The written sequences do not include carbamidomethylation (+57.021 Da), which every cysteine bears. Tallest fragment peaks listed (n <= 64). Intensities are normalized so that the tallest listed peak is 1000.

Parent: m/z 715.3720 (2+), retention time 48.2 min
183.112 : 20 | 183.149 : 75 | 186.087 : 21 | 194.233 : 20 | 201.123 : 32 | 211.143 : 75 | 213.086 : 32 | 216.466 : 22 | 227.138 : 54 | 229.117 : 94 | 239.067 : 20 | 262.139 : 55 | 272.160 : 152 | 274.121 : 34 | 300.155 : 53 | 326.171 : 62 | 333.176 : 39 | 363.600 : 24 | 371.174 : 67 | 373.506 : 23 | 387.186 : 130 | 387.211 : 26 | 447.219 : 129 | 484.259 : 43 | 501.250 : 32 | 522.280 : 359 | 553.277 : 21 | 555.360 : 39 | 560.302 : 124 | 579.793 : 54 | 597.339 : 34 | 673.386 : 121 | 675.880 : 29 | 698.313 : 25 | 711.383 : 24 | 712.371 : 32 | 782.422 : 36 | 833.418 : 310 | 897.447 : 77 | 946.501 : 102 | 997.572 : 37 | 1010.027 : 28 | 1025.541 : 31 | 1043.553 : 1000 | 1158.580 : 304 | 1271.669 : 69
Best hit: SALDPLCLLNADK - 0.99
Mods: only the fixed ones | Chemical formula: C61H104N16O21S | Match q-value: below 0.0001 | Protein match: D-lactate dehydrogenase (cytochrome) (CTHT_0073400, G0SHU4) | Observed mass: 1428.729 Da
Peaks accounted for: y9+ = 1043.553, y9++ = 522.280, y7+ = 833.418, y10+ = 1158.580, b3+ = 272.160, b4+ = 387.186, y4+ = 447.219, y5+ = 560.302, y6+ = 673.386, y8+ = 946.501, int LD = 229.117, int PL = 211.143, int PL-CO = 183.149, y11+ = 1271.669, int PLC = 371.174, int LDP = 326.171, y2+ = 262.139, y10++ = 579.793, int ALD = 300.155, int PLCL = 484.259, y3+ = 333.176, int PLCLL = 597.339, int LC = 274.121, int LD-CO = 201.123, int CLLN = 501.250, int DP = 213.086, y9-H2O+ = 1025.541, int PLCLLN = 711.383, int NA = 186.087

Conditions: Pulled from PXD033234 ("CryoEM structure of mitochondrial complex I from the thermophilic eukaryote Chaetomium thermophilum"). Biological source: Thermochaetoides thermophila. Recorded for this sample: material: purified mitochondrial complex I. Protease for the digest: trypsin. The instrument was Orbitrap Fusion Lumos, and the fragmentation method was HCD.